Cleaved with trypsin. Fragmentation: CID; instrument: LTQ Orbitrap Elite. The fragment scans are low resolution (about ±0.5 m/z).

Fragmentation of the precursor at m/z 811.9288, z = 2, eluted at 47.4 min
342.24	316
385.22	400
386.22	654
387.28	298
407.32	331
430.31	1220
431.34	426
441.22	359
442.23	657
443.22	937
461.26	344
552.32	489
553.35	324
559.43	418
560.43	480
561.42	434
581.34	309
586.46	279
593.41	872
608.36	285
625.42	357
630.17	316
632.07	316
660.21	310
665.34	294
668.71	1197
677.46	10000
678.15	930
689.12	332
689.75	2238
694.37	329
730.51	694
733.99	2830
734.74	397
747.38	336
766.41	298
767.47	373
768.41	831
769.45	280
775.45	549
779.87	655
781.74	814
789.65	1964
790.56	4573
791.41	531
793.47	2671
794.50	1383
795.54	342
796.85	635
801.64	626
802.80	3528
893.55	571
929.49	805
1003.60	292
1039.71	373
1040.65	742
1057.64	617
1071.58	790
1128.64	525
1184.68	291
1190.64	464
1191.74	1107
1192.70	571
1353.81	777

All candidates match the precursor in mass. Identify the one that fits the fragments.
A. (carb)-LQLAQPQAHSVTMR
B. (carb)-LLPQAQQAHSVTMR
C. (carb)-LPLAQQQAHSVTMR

The answer is B.

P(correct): 85%
Peaks accounted for: {"407.32": "y3", "593.41": "y5", "668.71": "y12-H2O 2+", "677.46": "y12 2+ or b6-NH3", "694.37": "b6", "730.51": "y6", "733.99": "y13 2+", "801.64": "y7", "802.80": "parent-H2O 2+", "893.55": "b8", "929.49": "y8", "1039.71": "y9-H2O", "1040.65": "y9-NH3", "1057.64": "y9", "1128.64": "y10", "1353.81": "y12"}